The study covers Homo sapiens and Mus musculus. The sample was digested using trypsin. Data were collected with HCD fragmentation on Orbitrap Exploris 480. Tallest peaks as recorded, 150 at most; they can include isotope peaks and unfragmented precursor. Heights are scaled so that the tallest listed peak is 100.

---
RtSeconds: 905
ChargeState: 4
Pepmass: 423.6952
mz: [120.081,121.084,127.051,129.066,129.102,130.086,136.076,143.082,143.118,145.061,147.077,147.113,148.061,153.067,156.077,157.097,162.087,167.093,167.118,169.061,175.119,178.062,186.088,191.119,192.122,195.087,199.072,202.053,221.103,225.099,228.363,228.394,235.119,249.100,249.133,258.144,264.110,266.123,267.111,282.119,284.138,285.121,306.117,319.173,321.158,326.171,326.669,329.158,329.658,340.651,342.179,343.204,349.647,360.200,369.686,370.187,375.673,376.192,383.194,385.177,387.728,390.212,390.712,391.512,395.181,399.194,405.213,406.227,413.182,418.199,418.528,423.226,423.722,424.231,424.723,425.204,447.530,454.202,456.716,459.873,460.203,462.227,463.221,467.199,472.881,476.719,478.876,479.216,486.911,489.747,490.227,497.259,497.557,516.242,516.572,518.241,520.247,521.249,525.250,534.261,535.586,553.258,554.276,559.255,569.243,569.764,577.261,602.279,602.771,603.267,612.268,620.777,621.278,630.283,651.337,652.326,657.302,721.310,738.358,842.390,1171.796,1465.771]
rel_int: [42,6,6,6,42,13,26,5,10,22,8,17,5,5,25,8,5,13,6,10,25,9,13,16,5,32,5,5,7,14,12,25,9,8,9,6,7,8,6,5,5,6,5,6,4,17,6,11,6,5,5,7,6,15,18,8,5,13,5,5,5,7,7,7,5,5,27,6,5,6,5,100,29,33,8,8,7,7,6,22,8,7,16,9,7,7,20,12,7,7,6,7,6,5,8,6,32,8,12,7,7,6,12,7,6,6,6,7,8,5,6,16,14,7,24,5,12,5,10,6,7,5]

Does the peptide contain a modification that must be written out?
Negative.

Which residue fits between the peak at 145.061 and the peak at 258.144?
Taking the difference yields 113.083, in agreement with leucine or isoleucine (L/I), residue mass 113.084.

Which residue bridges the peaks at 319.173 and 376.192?
Peak-to-peak difference 57.019; matches glycine (G), residue mass 57.021.

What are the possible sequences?
SGLGHSSSHGQHGSGSGR - almost certain, 99%

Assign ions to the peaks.
127.051 -> b2-H2O+ | 145.061 -> b2+ | 175.119 -> y1+ | 258.144 -> b3+ | 264.110 -> internal-GHS-H2O | 282.119 -> internal-GHS | 284.138 -> b9+++ | 319.173 -> y3+ | 329.158 -> y7++ | 329.658 -> y7++ M+1 | 376.192 -> y4+ | 385.177 -> y12+++ | 391.512 -> b12+++ | 413.182 -> y9-NH3++ | 454.202 -> b10++ | 459.873 -> y14+++ | 460.203 -> internal-HGQH | 463.221 -> y5+ | 478.876 -> y15+++ | 490.227 -> y10++ | 516.572 -> y16+++ | 518.241 -> b11++ | 520.247 -> y6+ | 521.249 -> y6+ M+1 | 535.586 -> y17+++ | 577.261 -> y12++ | 612.268 -> y13-NH3++ | 620.777 -> y13++ | 621.278 -> y13++ M+1 | 657.302 -> y7+ | 842.390 -> y9+

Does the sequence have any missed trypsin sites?
Zero missed sites.

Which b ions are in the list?
b2, b3, b9, b10, b11 and b12.

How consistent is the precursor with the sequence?
Calculated m/z 423.6953 implies an error of -0.2 ppm.

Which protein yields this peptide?
Hornerin (HRNR, Q86YZ3, Homo sapiens), residues 1250 to 1267.